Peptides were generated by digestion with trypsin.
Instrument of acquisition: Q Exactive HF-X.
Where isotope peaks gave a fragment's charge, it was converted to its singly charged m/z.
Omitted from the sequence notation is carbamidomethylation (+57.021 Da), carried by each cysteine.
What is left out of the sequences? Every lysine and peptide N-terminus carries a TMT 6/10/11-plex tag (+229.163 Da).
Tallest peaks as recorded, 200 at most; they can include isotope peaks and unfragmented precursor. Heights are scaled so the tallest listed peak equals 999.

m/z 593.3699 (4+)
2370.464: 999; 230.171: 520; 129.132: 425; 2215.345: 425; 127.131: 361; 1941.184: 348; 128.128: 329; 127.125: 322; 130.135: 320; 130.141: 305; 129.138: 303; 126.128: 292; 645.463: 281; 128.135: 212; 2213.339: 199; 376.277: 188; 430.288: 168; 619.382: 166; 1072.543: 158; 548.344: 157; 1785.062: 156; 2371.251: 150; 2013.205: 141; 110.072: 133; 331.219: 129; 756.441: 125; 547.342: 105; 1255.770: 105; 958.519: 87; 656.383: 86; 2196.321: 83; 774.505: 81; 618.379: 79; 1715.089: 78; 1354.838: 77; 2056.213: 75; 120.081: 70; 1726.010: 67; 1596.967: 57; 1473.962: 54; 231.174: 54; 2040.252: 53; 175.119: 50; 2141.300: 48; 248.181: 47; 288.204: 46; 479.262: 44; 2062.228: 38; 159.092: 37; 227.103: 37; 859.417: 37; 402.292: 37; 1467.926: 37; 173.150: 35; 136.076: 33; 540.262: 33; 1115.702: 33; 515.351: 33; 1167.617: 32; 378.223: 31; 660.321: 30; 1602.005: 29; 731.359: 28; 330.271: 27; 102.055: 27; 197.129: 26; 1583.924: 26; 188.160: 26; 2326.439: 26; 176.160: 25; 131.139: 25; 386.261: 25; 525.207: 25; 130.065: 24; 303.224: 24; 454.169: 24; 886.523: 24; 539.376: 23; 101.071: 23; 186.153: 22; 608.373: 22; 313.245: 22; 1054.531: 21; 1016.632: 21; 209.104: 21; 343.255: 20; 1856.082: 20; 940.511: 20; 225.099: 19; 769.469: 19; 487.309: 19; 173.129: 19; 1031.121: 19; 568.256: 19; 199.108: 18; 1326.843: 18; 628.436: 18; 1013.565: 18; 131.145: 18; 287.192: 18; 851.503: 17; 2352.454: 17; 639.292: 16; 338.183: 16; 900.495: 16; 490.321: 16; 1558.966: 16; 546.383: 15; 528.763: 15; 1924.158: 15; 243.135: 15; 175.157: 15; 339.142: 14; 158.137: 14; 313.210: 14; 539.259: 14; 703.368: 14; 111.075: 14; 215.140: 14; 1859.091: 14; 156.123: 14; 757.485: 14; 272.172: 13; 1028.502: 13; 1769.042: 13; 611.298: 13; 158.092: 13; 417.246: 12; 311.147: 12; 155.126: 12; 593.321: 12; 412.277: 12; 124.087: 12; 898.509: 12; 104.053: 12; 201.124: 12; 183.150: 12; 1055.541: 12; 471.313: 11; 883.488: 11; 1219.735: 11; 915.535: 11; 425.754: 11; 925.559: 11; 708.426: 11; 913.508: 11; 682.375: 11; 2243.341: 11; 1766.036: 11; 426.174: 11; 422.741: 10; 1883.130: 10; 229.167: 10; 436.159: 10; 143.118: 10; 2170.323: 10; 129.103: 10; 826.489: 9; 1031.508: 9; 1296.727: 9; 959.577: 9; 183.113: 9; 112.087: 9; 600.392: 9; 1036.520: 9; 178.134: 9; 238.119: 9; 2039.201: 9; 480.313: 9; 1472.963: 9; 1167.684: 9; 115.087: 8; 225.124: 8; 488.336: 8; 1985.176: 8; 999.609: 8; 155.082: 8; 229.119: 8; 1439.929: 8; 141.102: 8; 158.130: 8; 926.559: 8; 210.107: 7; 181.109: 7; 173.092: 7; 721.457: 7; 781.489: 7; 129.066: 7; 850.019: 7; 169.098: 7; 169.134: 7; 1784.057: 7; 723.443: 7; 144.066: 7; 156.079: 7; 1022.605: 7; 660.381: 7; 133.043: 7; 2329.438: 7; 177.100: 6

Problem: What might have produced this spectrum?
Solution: TVPEIEKVIEELRK (almost certain, 99%)

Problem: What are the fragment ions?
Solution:
102.055  imm. E
112.087  imm. R-NH3
126.128  tag reporter
127.125  tag reporter
127.131  tag reporter
128.128  tag reporter
128.135  tag reporter
129.132  tag reporter
129.138  tag reporter
130.135  tag reporter
130.141  tag reporter
131.139  tag reporter
131.145  tag reporter
230.171  cleaved tag
231.174  cleaved tag isotope
303.224  a1
331.219  b1
376.277  y1
402.292  a2
412.277  b2-H2O
430.288  b2
515.351  y2-NH3
600.392  int IEK
619.382  b7-H2O 2+
628.436  y3-NH3
645.463  y3
656.383  b4
757.485  y4-NH3
769.469  b5
774.505  y4
826.489  int PEIEK
886.523  y5-NH3
898.509  b6
925.559  int PEIEKV
926.559  int PEIEKV isotope
999.609  y6-NH3
1016.632  y6
1115.702  y7
1255.770  b7
1326.843  a8
1354.838  b8
1439.929  a9
1467.926  b9
1472.963  y8
1596.967  b10
1602.005  y9
1715.089  y10
1726.010  b11
1924.158  y12-NH3
1941.184  y12
2040.252  y13
2370.464  prec

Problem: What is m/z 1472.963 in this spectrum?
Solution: You are looking at y8 at m/z 1472.963, which corresponds to the last 8 residues (KVIEELRK), charge 1+.

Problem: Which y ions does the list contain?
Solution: y1, y3, y4, y6, y7, y8, y9, y10, y12 and y13.

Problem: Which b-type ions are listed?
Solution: b1, b2, b4, b5, b6, b7, b8, b9, b10 and b11.